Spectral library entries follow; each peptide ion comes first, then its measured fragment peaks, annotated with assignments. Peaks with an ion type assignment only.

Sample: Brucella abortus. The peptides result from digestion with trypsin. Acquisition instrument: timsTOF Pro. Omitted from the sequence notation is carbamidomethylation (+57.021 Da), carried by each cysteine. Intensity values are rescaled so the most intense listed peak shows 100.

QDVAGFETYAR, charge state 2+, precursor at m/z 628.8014
{229.129, 5} "y2-NH3+"
{231.099, 3} "ET internal"
{244.091, 4} "b2+"
{325.156, 5} "b3-H2O+"
{326.141, 8} "b3-NH3+"
{343.162, 6} "b3+"
{396.188, 9} "b4-H2O+"
{397.170, 9} "b4-NH3+"
{409.221, 8} "y3+"
{414.198, 3} "b4+"
{492.257, 4} "y4-H2O+"
{498.750, 6} "y9-NH3++"
{510.264, 17} "y4+"
{600.273, 7} "b6-H2O+"
{621.289, 10} "y5-H2O+"
{639.312, 30} "y5+"
{786.376, 22} "y6+"
{825.399, 3} "y7-H2O+"
{843.400, 83} "y7+"
{914.437, 100} "y8+"
{1013.499, 34} "y9+"
{1128.524, 4} "y10+"
How sure: near certain

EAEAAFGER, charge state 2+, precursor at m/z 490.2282
{312.119, 38} "b3-H2O+"
{330.133, 4} "b3+"
{343.173, 6} "y3-H2O+"
{361.183, 14} "y3+"
{401.166, 7} "b4+"
{454.196, 7} "b5-H2O+"
{472.204, 4} "b5+"
{508.251, 85} "y4+"
{562.258, 7} "y5-NH3+"
{579.290, 100} "y5+"
{650.327, 66} "y6+"
{761.366, 26} "y7-H2O+"
{779.371, 55} "y7+"
{850.404, 7} "y8+"
How sure: near certain

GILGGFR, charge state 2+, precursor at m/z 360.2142
{362.183, 16} "y3-NH3+"
{379.213, 13} "y3+"
{419.208, 12} "y4-NH3+"
{436.230, 64} "y4+"
{549.309, 100} "y5+"
How sure: near certain